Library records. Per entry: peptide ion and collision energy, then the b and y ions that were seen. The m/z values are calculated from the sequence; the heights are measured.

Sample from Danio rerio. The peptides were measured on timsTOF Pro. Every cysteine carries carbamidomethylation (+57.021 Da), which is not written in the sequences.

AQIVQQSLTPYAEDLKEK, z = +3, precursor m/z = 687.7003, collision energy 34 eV
BEGIN PEAKS
200.103 ... 0.34 b2
276.155 ... 0.62 y2
313.187 ... 1.00 b3
381.206 ... 0.14 y6(2+)
404.250 ... 0.35 y3
412.255 ... 0.38 b4
416.724 ... 0.38 y7(2+)
517.334 ... 0.29 y4
540.314 ... 0.16 b5
546.782 ... 0.43 y9(2+)
597.306 ... 0.33 y10(2+)
632.361 ... 0.13 y5
668.373 ... 0.31 b6
697.364 ... 0.31 y12(2+)
755.405 ... 0.17 b7
761.393 ... 0.38 y13(2+)
761.404 ... 0.41 y6
825.423 ... 0.17 y14(2+)
832.441 ... 0.14 y7
868.489 ... 0.22 b8
874.957 ... 0.25 y15(2+)
893.473 ... 0.20 b16(2+)
931.499 ... 0.13 y16(2+)
969.536 ... 0.08 b9
995.504 ... 0.35 y8
995.528 ... 0.22 y17(2+)
1092.557 ... 0.13 y9
1193.605 ... 0.06 y10
1393.721 ... 0.24 y12
END PEAKS

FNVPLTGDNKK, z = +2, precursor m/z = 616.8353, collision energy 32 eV
BEGIN PEAKS
262.119 ... 1.00 b2
275.208 ... 0.18 y2
361.187 ... 0.52 b3
389.251 ... 0.27 y3
458.240 ... 0.18 b4
504.278 ... 0.09 y4
561.299 ... 0.28 y5
662.347 ... 0.20 y6
775.431 ... 0.10 y7
872.484 ... 0.30 y8
958.463 ... 0.18 b9
971.552 ... 0.04 y9
1086.558 ... 0.04 b10
END PEAKS

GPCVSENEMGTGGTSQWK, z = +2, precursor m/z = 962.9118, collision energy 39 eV
BEGIN PEAKS
315.112 ... 1.00 b3
333.192 ... 0.72 y2
414.181 ... 0.59 b4
461.251 ... 0.43 y3
501.213 ... 0.29 b5
548.283 ... 0.46 y4
630.255 ... 0.46 b6
649.330 ... 0.29 y5
706.352 ... 0.47 y6
744.298 ... 0.13 b7
763.373 ... 0.18 y7
864.421 ... 0.44 y8
921.442 ... 0.53 y9
1004.381 ... 0.13 b9
1052.483 ... 0.32 y10
1181.526 ... 0.16 y11
1377.541 ... 0.47 b14
1424.611 ... 0.32 y13
END PEAKS

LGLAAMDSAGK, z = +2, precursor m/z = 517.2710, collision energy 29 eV
BEGIN PEAKS
275.171 ... 0.43 y3
284.197 ... 0.36 b3
355.234 ... 0.64 b4
362.203 ... 0.80 y4
426.271 ... 0.18 b5
477.230 ... 0.80 y5
557.312 ... 0.33 b6
608.271 ... 1.00 y6
679.308 ... 0.55 y7
750.345 ... 0.82 y8
759.371 ... 0.08 b8
863.429 ... 0.37 y9
920.451 ... 0.11 y10
END PEAKS

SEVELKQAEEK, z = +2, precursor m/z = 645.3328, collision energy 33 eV
BEGIN PEAKS
217.082 ... 0.28 b2
276.155 ... 0.52 y2
316.150 ... 0.97 b3
445.193 ... 0.48 b4
476.235 ... 0.55 y4
558.277 ... 0.15 b5
604.294 ... 0.73 y5
686.372 ... 0.54 b6
732.389 ... 0.73 y6
814.430 ... 0.13 b7
845.473 ... 1.00 y7
885.468 ... 0.13 b8
974.515 ... 0.52 y8
1014.510 ... 0.32 b9
1073.584 ... 0.89 y9
END PEAKS

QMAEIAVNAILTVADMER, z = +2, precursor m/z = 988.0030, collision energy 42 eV
BEGIN PEAKS
331.143 ... 0.14 b3
435.202 ... 1.00 y3
460.186 ... 0.68 b4
573.270 ... 0.51 b5
621.266 ... 0.38 y5
644.307 ... 0.17 b6
720.334 ... 0.72 y6
743.376 ... 0.77 b7
821.382 ... 0.64 y7
857.419 ... 0.14 b8
928.456 ... 0.39 b9
934.466 ... 0.90 y8
1041.540 ... 0.26 b10
1047.550 ... 0.78 y9
1232.630 ... 0.45 y11
1331.699 ... 0.26 y12
END PEAKS

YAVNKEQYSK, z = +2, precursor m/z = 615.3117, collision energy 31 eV
BEGIN PEAKS
234.145 ... 0.57 y2
235.108 ... 0.63 b2
397.208 ... 1.00 y3
525.267 ... 0.42 y4
654.309 ... 0.23 y5
705.357 ... 0.11 b6
782.404 ... 0.23 y6
833.415 ... 0.55 b7
896.447 ... 0.24 y7
995.516 ... 0.10 y8
996.479 ... 0.11 b8
1083.510 ... 0.47 b9
END PEAKS

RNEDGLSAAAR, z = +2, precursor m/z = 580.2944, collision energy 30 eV
BEGIN PEAKS
246.156 ... 0.07 y2
388.230 ... 0.35 y4
400.194 ... 0.52 b3
475.262 ... 0.31 y5
515.221 ... 1.00 b4
572.242 ... 0.29 b5
588.346 ... 0.12 y6
645.368 ... 0.79 y7
685.326 ... 0.25 b6
760.395 ... 0.16 y8
772.358 ... 0.22 b7
843.396 ... 0.16 b8
889.437 ... 0.06 y9
914.433 ... 0.07 b9
985.470 ... 0.36 b10
1003.480 ... 0.16 y10
END PEAKS

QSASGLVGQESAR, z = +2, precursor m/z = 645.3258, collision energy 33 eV
BEGIN PEAKS
287.135 ... 0.20 b3
462.231 ... 0.73 y4
590.289 ... 0.31 y5
643.341 ... 0.22 b7
647.311 ... 1.00 y6
746.379 ... 0.69 y7
859.463 ... 0.20 y8
916.485 ... 0.29 y9
1003.517 ... 0.51 y10
1074.554 ... 0.52 y11
END PEAKS

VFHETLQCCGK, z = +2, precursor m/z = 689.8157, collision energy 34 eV
BEGIN PEAKS
247.144 ... 0.10 b2
364.165 ... 0.25 y3
384.203 ... 1.00 b3
513.246 ... 0.38 b4
524.196 ... 0.81 y4
614.293 ... 0.24 b5
652.254 ... 0.29 y5
727.377 ... 0.26 b6
765.338 ... 0.20 y6
855.436 ... 0.42 b7
866.386 ... 0.55 y7
995.428 ... 0.35 y8
1015.467 ... 0.06 b8
1132.487 ... 0.23 y9
1175.497 ... 0.21 b9
1279.556 ... 0.05 y10
END PEAKS

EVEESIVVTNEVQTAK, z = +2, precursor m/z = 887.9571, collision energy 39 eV
BEGIN PEAKS
218.150 ... 0.68 y2
229.118 ... 0.33 b2
319.198 ... 0.65 y3
358.161 ... 0.78 b3
447.256 ... 0.64 y4
487.203 ... 0.73 b4
546.325 ... 0.49 y5
574.235 ... 0.57 b5
675.367 ... 0.33 y6
687.320 ... 0.62 b6
786.388 ... 0.41 b7
789.410 ... 0.27 y7
885.456 ... 0.22 b8
890.458 ... 1.00 y8
986.504 ... 0.20 b9
989.526 ... 0.86 y9
1088.595 ... 0.26 y10
1100.547 ... 0.20 b10
1201.679 ... 0.46 y11
1229.590 ... 0.11 b11
1288.711 ... 0.52 y12
1417.753 ... 0.29 y13
END PEAKS

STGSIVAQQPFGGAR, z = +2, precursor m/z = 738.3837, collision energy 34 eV
BEGIN PEAKS
246.156 ... 0.14 y2
303.178 ... 0.12 y3
333.140 ... 0.23 b4
360.199 ... 0.12 y4
446.225 ... 0.38 b5
507.267 ... 0.14 y5
545.293 ... 0.53 b6
604.320 ... 1.00 y6
616.330 ... 0.29 b7
732.379 ... 0.47 y7
744.389 ... 0.17 b8
860.437 ... 0.34 y8
872.447 ... 0.05 b9
931.474 ... 0.92 y9
969.500 ... 0.08 b10
1030.543 ... 0.26 y10
1116.568 ... 0.20 b11
1143.627 ... 0.15 y11
1230.659 ... 0.11 y12
END PEAKS

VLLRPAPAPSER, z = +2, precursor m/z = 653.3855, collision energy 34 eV
BEGIN PEAKS
482.345 ... 0.71 b4
488.246 ... 0.65 y4
559.283 ... 0.34 y5
650.435 ... 0.17 b6
656.336 ... 0.14 y6
727.373 ... 0.46 y7
818.525 ... 1.00 b8
824.426 ... 0.85 y8
1131.652 ... 0.14 b11
END PEAKS